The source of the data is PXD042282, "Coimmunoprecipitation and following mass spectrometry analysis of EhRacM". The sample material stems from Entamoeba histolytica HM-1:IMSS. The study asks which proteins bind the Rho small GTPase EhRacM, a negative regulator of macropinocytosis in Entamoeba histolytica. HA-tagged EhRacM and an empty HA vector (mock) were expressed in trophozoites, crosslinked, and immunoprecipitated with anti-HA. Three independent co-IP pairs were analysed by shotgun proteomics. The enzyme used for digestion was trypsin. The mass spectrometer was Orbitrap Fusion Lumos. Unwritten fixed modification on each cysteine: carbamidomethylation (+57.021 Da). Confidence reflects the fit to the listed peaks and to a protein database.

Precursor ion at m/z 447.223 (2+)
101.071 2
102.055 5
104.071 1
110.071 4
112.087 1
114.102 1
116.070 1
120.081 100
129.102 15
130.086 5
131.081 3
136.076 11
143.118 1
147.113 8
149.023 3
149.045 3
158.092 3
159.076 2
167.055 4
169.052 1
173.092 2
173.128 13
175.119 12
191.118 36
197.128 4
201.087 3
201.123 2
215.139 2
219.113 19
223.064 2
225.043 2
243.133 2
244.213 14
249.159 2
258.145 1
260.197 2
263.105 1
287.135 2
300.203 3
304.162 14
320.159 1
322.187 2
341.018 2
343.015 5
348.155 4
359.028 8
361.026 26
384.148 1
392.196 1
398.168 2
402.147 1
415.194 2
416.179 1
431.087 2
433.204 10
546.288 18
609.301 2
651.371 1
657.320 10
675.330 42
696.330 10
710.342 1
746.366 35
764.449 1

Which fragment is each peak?
m/z 175.12: y(1) +R
m/z 304.16: y(2) +E
m/z 433.20: y(3) +E
m/z 546.29: y(4) +I
m/z 675.33: y(5) +E
m/z 746.37: y(6) +A
m/z 219.11: b(2) +FA
m/z 348.16: b(3) +E
m/z 158.09: y(1)-17
m/z 287.14: y(2)-17
m/z 415.19: y(3)-18
m/z 416.18: y(3)-17
m/z 657.32: y(5)-18
m/z 191.12: a(2)
m/z 320.16: a(3)
m/z 173.09: internal AE-28
m/z 201.09: internal AE
m/z 215.14: internal EI-28
m/z 243.13: internal EI
m/z 102.06: E immonium
m/z 112.09: R-17 immonium
m/z 120.08: F immonium

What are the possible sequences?
FAEIEER (confidence 99%)

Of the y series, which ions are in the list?
y1, y2, y3, y4, y5 and y6.

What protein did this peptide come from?
Protein kinase, putative (EHI_188110, C4M185), residues 840 to 846.

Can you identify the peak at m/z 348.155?
At m/z 348.155 the ion is b(3), which denotes the first 3 residues (FAE), charge 1+.

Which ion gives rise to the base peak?
It is F immonium at m/z 120.081: the immonium ion of phenylalanine.